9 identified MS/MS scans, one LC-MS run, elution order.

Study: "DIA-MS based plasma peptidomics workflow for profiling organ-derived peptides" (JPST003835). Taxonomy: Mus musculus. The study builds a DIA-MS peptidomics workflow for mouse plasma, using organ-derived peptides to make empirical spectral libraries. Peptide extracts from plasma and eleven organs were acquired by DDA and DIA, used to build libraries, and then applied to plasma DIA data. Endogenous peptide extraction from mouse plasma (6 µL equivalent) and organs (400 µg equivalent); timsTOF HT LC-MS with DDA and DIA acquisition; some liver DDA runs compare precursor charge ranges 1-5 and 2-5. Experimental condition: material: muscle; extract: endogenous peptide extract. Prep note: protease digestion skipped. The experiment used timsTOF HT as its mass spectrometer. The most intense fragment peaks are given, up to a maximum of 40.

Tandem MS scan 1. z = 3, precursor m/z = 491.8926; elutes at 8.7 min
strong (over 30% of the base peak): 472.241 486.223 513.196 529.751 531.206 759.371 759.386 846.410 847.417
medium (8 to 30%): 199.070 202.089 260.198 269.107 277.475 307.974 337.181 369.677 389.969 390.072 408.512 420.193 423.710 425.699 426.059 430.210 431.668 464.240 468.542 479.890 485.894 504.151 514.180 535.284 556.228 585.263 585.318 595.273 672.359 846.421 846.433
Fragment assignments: 260.198 -> y2, 585.318 -> y5, 672.359 -> y6, 759.386 -> y7, 846.410 -> y8, 423.710 -> y8++, 472.241 -> y9++, 529.751 -> y10++, 531.206 -> b5, 585.263 -> y11-H2O++, 199.070 -> b2-NH3, 513.196 -> b5-H2O, 514.180 -> b5-NH3, 485.894 -> parent-H2O+++, 486.223 -> parent-NH3+++, 269.107 -> int HM, 847.417 -> y8 isotope
Best candidate: QSAEDPSSSHMGIK - secure
Modifications: none
Theoretical neutral mass: 1472.6566 Da
Share of listed intensity explained: 57%

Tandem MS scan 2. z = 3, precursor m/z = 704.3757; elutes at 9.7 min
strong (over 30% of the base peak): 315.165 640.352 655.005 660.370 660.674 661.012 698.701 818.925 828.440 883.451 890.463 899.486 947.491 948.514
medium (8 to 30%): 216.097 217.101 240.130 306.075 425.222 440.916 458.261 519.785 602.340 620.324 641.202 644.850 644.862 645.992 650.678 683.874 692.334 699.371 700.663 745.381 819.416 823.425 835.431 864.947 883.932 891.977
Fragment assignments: 660.370 -> y6, 823.425 -> y7, 519.785 -> y9++, 640.352 -> y11++, 683.874 -> y12++, 948.514 -> y17++, 216.097 -> b2, 315.165 -> b3, 745.381 -> b7, 644.850 -> b12++, 818.925 -> b15++, 458.261 -> y4-NH3, 890.463 -> y16-NH3++, 698.701 -> parent-NH3+++
Best candidate: SQVKSQSSQLKSYGQQKSL - probable
Modifications: none
Theoretical neutral mass: 2110.1018 Da
Share of listed intensity explained: 37%

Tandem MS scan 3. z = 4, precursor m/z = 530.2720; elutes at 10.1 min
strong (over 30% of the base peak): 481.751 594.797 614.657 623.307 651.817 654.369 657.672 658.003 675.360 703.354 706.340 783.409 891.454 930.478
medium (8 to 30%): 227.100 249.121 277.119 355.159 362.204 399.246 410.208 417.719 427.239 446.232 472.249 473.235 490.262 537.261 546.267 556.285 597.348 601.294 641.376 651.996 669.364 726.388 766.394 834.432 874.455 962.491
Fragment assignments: 362.204 -> y4, 490.262 -> y5, 706.340 -> y7, 834.432 -> y8, 417.719 -> y8++, 891.454 -> y9, 446.232 -> y9++, 962.491 -> y10, 481.751 -> y10++, 546.267 -> y11++, 594.797 -> y12++, 623.307 -> y13++, 651.817 -> y14++, 614.657 -> y19+++, 657.672 -> y20+++, 277.119 -> b2, 703.354 -> b6, 930.478 -> b9, 472.249 -> y5-H2O, 473.235 -> y5-NH3, 601.294 -> y6-H2O, 537.261 -> y11-H2O++, 249.121 -> a2, 675.360 -> a6, 355.159 -> int GPEA, 427.239 -> int ARAQ, 658.003 -> y20+++ isotope
Best candidate: FEARAQIGGPEAGKSEQSGAK - secure
Modifications: none
Theoretical neutral mass: 2117.0501 Da
Share of listed intensity explained: 78%

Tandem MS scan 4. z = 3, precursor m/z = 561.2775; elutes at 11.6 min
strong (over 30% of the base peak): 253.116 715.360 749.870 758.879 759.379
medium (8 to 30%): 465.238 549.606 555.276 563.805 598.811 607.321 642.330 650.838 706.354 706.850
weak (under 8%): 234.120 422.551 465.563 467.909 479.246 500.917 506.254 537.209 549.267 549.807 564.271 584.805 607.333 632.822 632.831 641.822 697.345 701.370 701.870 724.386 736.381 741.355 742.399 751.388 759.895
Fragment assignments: 253.116 -> y2, 742.399 -> b6, 563.805 -> b10++, 607.321 -> b11++, 650.838 -> b12++, 715.360 -> b13++, 758.879 -> b14++, 724.386 -> b6-H2O, 598.811 -> b11-NH3++, 642.330 -> b12-NH3++, 706.354 -> b13-H2O++, 706.850 -> b13-NH3++, 749.870 -> b14-H2O++, 555.276 -> parent-H2O+++, 759.379 -> b14++ isotope
Best candidate: NFKSKHPSSISSESF - probable
Modifications: none
Theoretical neutral mass: 1680.8107 Da
Share of listed intensity explained: 75%

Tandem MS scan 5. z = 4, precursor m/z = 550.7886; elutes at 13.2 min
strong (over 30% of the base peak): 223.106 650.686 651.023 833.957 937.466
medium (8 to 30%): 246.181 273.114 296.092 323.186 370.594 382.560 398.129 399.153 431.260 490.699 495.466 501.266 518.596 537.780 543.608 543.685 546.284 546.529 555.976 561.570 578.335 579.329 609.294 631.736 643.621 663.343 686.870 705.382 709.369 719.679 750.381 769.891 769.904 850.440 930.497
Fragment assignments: 246.181 -> y2, 431.260 -> y4, 578.335 -> y5, 850.440 -> y9, 937.466 -> y10, 555.976 -> y17+++, 650.686 -> y20+++, 663.343 -> b6, 750.381 -> b7, 223.106 -> a2, 546.284 -> parent-H2O++++, 546.529 -> parent-NH3++++, 651.023 -> y20+++ isotope
Best candidate: SYGQVKSSGQLKSGGSAFGQVK - probable
Modifications: none
Theoretical neutral mass: 2199.1284 Da
Share of listed intensity explained: 50%

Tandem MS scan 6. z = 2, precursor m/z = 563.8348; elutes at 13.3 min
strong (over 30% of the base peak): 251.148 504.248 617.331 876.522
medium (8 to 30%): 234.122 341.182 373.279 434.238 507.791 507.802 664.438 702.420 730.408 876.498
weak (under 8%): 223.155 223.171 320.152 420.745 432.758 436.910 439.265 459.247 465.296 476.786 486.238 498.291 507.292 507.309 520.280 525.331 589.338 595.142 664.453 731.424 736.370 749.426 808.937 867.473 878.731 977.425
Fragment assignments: 373.279 -> y3, 664.438 -> y5, 876.522 -> y7, 507.292 -> y8++, 251.148 -> b2, 867.473 -> b7, 434.238 -> b7++, 498.291 -> y8-H2O++, 736.370 -> b6-H2O, 223.155 -> a2, 341.182 -> int PDK, 504.248 -> int PDKY, 617.331 -> int PDKYI, 730.408 -> int PDKYIL
Best candidate: LHPDKYILK - secure
Modifications: none
Theoretical neutral mass: 1125.6546 Da
Share of listed intensity explained: 66%

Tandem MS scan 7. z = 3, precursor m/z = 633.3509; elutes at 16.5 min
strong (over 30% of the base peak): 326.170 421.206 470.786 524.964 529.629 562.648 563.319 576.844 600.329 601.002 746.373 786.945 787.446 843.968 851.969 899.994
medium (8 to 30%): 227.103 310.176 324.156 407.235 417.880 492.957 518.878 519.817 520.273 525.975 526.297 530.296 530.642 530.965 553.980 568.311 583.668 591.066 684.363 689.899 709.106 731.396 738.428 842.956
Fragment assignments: 310.176 -> y3, 407.235 -> y4, 576.844 -> y11++, 689.899 -> y13++, 738.428 -> y14++, 786.945 -> y15++, 524.964 -> y15+++, 899.994 -> y17++, 600.329 -> y17+++, 326.170 -> b3, 520.273 -> b5, 746.373 -> b7, 684.363 -> y7-H2O, 470.786 -> y9-H2O++, 842.956 -> y16-NH3++, 324.156 -> int PEP, 421.206 -> int PEPP, 787.446 -> y15++ isotope
Best candidate: VPEPPPEPPKKTPPPPPP - probable
Modifications: none
Theoretical neutral mass: 1897.0349 Da
Share of listed intensity explained: 52%

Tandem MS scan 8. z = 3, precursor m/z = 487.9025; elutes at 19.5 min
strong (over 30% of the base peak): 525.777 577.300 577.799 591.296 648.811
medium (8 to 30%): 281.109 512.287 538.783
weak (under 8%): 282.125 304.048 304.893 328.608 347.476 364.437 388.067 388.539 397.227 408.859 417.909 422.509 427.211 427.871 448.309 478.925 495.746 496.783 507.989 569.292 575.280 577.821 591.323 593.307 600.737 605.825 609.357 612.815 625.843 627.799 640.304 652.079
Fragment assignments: 281.109 -> y2, 525.777 -> b10++, 591.296 -> b11++, 648.811 -> b12++, 640.304 -> b12-NH3++
Best candidate: RDGPPLRGSNMDF - probable
Modifications: none
Theoretical neutral mass: 1460.6830 Da
Share of listed intensity explained: 50%

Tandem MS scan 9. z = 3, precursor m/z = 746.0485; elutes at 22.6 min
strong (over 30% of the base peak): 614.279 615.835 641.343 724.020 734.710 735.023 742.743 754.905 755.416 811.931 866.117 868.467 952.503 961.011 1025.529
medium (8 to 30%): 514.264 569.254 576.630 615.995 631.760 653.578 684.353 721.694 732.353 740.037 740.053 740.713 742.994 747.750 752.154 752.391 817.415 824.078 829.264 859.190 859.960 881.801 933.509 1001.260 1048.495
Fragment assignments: 754.905 -> y14++, 811.931 -> y15++, 868.467 -> y16++, 961.011 -> y18++, 1025.529 -> y19++, 614.279 -> b6, 859.960 -> y16-NH3++, 952.503 -> y18-NH3++, 740.037 -> parent-H2O+++
Best candidate: GEEGQLNSFSQLKSQGAQLKS - probable
Modifications: none
Theoretical neutral mass: 2235.1131 Da
Share of listed intensity explained: 37%